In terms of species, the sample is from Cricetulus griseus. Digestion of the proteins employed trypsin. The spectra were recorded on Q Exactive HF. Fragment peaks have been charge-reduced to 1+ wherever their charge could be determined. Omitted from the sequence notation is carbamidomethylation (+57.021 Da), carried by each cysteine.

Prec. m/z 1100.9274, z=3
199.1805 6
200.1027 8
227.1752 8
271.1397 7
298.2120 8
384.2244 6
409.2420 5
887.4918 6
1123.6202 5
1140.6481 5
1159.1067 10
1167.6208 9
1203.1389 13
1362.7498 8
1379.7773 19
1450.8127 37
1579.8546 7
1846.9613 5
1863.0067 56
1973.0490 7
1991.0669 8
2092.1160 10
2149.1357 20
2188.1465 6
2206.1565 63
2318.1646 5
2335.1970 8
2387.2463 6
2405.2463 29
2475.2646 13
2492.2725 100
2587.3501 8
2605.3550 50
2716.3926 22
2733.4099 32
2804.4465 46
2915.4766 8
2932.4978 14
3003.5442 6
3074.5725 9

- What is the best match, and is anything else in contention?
  ILAAQAQLSAQGGTQPSVEAPAAPRPTATQLTR 0.99

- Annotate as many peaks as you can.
  * 199.1805 = a2
* 200.1027 = int(AQ)
* 227.1752 = b2
* 271.1397 = int(AAQ)
* 298.2120 = b3
* 384.2244 = int(LAAQ)
* 887.4918 = y8
* 1123.6202 = y10-NH3
* 1140.6481 = y10
* 1159.1067 = y23-NH3++
* 1167.6208 = y23++
* 1203.1389 = y24++
* 1362.7498 = y13-NH3
* 1379.7773 = y13
* 1450.8127 = y14
* 1579.8546 = y15
* 1863.0067 = y18
* 1973.0490 = y19-H2O
* 1991.0669 = y19
* 2092.1160 = y20
* 2149.1357 = y21
* 2188.1465 = y22-H2O
* 2206.1565 = y22
* 2387.2463 = y24-H2O
* 2405.2463 = y24
* 2475.2646 = y25-NH3
* 2492.2725 = y25
* 2587.3501 = y26-H2O
* 2605.3550 = y26
* 2716.3926 = y27-NH3
* 2733.4099 = y27
* 2804.4465 = y28
* 2915.4766 = y29-NH3
* 2932.4978 = y29
* 3003.5442 = y30
* 3074.5725 = y31